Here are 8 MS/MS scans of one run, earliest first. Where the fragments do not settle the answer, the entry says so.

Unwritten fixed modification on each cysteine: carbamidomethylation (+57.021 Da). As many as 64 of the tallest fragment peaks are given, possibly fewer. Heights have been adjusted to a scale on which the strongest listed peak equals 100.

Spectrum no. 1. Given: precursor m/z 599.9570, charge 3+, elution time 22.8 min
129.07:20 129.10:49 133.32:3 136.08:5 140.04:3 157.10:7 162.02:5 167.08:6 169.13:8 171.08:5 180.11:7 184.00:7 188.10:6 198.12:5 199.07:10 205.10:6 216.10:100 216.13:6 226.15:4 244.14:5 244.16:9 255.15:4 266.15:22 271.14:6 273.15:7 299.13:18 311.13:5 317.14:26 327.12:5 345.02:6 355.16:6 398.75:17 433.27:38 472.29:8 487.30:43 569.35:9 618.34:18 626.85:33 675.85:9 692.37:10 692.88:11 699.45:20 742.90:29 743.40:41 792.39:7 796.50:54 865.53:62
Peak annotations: none made
Proposed peptide: unassigned

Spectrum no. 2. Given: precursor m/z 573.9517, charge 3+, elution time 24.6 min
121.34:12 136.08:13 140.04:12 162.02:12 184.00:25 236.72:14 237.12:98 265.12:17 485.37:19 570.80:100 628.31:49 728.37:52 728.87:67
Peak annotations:
y11^2+ 570.80
y12^2+ +D 628.31
y14^2+ +SI 728.37
b2 +TY 265.12
a2 237.12
imm Y 136.08
y14^2+ 13C 728.87
Proposed peptide: TYSIDGPNASRPQSAR (prob. 0.60); alternatively anything else (prob. 0.40)

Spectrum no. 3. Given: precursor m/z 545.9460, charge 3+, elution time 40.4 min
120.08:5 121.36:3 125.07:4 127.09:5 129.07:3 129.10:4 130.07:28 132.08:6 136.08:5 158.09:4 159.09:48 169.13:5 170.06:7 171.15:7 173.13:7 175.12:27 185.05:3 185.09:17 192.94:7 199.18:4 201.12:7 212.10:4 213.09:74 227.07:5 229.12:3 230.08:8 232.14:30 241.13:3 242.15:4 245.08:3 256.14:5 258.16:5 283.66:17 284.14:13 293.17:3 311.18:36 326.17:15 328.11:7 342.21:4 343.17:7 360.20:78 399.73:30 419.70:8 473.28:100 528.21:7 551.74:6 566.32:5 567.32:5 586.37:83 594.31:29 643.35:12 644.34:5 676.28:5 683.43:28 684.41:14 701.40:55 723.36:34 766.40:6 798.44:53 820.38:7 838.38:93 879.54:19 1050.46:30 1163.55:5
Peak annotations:
y1 +R 175.12
y2 +G 232.14
y3 +Q 360.20
y4 +L 473.28
y5 +L 586.37
y6 +D 701.40
y7 +P 798.44
y7^2+ 399.73
b3 +GPR 311.18
b5 +PW 594.31
b6 +E 723.36
b7 +D 838.38
b7^2+ 419.70
b9 +PD 1050.46
b10 +L 1163.55
y1-17 158.09
y3-17 343.17
b3-18 293.17
a2 127.09
a5 566.32
internal-DP-28 185.09
internal-DL-28 201.12
internal-DP 213.09
internal-ED-18 227.07
internal-DL 229.12
internal-LQ 242.15
internal-ED 245.08
internal-PW-28 256.14
internal-PW 284.14
internal-PDL 326.17
internal-DPD 328.11
internal-PWED 528.21
imm W 159.09
Proposed peptide: GPRPWEDPDLLQGR (prob. 0.99)
Monoisotopic mass: 1634.8165 Da
Protein: Cytochrome c oxidase assembly protein COX16 homolog, mitochondrial (COX16, Q9P0S2)

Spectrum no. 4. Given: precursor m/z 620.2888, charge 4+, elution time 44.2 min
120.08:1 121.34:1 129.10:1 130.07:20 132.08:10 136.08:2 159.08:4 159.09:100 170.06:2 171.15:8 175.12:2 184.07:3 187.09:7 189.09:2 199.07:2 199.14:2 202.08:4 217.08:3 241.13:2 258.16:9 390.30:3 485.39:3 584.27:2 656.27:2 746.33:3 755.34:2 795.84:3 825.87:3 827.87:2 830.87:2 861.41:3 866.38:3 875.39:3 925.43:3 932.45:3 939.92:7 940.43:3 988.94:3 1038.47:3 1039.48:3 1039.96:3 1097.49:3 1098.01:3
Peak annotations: none made
Proposed peptide: none found

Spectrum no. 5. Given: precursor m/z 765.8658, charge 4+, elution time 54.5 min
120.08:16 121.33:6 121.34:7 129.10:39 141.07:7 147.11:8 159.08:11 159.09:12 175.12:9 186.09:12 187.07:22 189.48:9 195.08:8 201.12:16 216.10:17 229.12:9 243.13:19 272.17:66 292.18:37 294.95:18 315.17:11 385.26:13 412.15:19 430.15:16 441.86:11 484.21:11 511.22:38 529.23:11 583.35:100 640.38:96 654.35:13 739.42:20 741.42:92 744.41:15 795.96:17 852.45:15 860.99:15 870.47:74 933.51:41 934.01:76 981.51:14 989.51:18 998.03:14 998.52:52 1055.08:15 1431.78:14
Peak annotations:
y1 +R 175.12
y2 +P 272.17
y3 +L 385.26
y5 +PT 583.35
y5^2+ 292.18
y6 +G 640.38
y7 +T 741.42
y8 +E 870.47
y9 +Q 998.52
b4 430.15
b5 +V 529.23
y8-18 852.45
y9-17 981.51
b4-18 412.15
b5-18 511.22
internal-AS-18 141.07
internal-AS 159.08
internal-AN 186.09
internal-DA 187.07
internal-EV-28 201.12
internal-SQ 216.10
internal-EV 229.12
internal-LE 243.13
internal-LNS 315.17
imm F 120.08
Proposed peptide: EDANVFASAM(+15.99)M(+15.99)HALEVLNSQETGPTLPR (prob. 0.90)
Monoisotopic mass: 3059.4328 Da
Protein: Protein enabled homolog (ENAH, Q8N8S7)

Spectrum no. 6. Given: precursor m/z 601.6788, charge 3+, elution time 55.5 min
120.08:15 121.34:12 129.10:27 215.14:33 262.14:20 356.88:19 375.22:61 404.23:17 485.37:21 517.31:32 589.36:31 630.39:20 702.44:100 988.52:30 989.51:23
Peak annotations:
y2 +DK 262.14
y3 +L 375.22
y5 +TI 589.36
y6 +I 702.44
b3 +KFQ 404.23
b4 +I 517.31
b5 +L 630.39
b8 +NDE 988.52
y1-18 129.10
internal-IT 215.14
imm F 120.08
Proposed peptide: KFQILNDEIITILDK (prob. 0.99)
Monoisotopic mass: 1802.0190 Da
Protein: Cytoplasmic FMR1-interacting protein 1 (CYFIP1, Q7L576)

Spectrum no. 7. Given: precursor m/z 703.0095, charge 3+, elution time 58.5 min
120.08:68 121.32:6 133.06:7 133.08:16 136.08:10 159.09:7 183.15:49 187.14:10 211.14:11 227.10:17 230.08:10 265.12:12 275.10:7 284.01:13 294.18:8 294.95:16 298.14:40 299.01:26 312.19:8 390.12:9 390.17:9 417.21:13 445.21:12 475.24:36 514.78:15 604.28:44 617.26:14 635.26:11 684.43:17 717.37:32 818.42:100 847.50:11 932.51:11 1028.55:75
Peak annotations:
y4 475.24
y5 +E 604.28
y6 +L 717.37
y7 +T 818.42
y9 +PI 1028.55
y9^2+ 514.78
b5 635.26
b2-18 275.10
b3-18 390.12
b5-18 617.26
a2 265.12
internal-LP-28 183.15
internal-LP 211.14
internal-PE 227.10
internal-DN 230.08
internal-PIT-18 294.18
internal-PEA 298.14
internal-PIT 312.19
internal-PEAF 445.21
imm F 120.08
imm Y 136.08
imm W 159.09
Proposed peptide: EYDNLPEAFPITLEWGGR (prob. 0.90)
Monoisotopic mass: 2106.0058 Da
Protein: Deubiquitinating protein VCPIP1 (VCPIP1, Q96JH7)

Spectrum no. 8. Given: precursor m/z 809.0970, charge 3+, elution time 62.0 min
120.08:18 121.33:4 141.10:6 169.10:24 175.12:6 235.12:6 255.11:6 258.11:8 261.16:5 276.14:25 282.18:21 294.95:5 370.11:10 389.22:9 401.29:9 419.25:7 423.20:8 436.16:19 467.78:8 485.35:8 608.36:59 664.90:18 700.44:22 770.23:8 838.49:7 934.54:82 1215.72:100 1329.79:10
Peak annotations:
y1 +R 175.12
y3 +LL 401.29
y6 +AID 700.44
y7^2+ +H 419.25
y8 +P 934.54
y8^2+ 467.78
y11 +PAL 1215.72
y11^2+ 608.36
y12^2+ +L 664.90
b3-18 255.11
internal-PA-28 141.10
internal-PA 169.10
internal-PH 235.12
internal-QE 258.11
internal-FI 261.16
internal-FQ 276.14
internal-LPA 282.18
internal-FQF 423.20
internal-CFQ 436.16
imm F 120.08
Proposed peptide: GSQECFQFILPALPHAIDLLR (prob. 0.90)
Monoisotopic mass: 2424.2624 Da
Protein: Gephyrin (GPHN, Q9NQX3)

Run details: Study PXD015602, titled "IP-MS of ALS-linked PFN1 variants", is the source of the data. Organism of origin: Homo sapiens. Immunoprecipitation-mass spectrometry screen comparing protein interactors of wild-type profilin-1 (PFN1) with ALS-associated PFN1 variants (C71G, M114T, G118V) in human cells. Each variant and wild type, together with a tag-only control, was run in three independent experiments. Proteolytic enzyme: trypsin. Peptides were fragmented with HCD and the spectra were recorded on Q Exactive.